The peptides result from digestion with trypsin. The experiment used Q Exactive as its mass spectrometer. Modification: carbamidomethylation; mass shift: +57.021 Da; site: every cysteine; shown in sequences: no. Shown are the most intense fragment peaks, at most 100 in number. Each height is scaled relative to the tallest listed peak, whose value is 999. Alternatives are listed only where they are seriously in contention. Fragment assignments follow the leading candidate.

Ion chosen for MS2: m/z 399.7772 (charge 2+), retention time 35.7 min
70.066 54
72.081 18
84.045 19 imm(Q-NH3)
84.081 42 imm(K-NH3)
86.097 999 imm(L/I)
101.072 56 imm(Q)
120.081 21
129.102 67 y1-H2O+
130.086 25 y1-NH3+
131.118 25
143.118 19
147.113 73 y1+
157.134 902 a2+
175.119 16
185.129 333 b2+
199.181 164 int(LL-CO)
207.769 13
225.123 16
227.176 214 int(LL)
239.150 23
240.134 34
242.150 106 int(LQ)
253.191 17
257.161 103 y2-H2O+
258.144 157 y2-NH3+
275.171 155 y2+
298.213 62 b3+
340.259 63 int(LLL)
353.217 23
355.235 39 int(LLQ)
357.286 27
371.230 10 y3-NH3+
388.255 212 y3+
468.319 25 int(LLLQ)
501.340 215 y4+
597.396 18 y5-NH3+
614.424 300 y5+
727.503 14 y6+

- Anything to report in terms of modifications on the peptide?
  No, none.

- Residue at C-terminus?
  Residue: lysine (K).

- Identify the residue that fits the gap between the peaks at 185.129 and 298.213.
  Gap of 113.084 observed, consistent with residue mass 113.084 for leucine or isoleucine (L/I).

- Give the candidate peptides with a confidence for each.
  ALLLLQK
Certainty: 95%
Runners-up: n/a

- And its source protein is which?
  Lipoprotein (WT26_33765, A0A1B4Q3E2, Burkholderia cepacia), residues 142 to 148 (not unique: other genes encoding it, 39).

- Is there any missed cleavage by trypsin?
  Zero.